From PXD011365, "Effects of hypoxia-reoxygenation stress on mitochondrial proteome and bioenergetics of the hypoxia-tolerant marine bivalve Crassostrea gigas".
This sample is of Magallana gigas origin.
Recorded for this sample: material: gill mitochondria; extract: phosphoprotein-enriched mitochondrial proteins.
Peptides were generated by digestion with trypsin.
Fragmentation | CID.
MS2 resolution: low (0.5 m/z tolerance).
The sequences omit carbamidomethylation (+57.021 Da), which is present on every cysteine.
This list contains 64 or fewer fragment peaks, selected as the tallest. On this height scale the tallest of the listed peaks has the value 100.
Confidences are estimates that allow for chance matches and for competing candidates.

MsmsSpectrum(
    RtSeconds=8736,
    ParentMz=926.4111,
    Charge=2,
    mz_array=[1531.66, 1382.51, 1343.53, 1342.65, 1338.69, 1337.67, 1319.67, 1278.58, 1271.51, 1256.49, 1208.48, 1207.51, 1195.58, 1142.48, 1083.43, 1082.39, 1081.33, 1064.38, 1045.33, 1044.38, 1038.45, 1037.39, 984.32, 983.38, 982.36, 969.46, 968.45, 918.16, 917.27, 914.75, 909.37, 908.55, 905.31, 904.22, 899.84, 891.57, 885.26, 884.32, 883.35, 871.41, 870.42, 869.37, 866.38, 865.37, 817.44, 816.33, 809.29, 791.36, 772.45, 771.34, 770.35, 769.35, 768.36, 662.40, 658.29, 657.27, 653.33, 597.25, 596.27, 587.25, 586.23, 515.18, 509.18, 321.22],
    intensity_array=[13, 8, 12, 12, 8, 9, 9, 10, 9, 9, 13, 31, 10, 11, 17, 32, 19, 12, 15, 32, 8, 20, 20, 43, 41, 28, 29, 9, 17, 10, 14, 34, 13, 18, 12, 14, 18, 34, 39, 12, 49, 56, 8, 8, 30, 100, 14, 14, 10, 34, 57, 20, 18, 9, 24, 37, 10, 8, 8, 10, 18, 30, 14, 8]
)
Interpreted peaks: 869.37 -> y(8), 983.38 -> b(10), 982.36 -> y(9), 658.29 -> b(7), 984.32 -> b(10) isotope, 1081.33 -> y(10), 917.27 -> parent-H2O 2+, 587.25 -> b(6), 1195.58 -> b(12)-H2O
Top hit: GDEDVAALVIDN[Deamidated]GSGMCK
How sure: doubtful
Runners-up: none in contention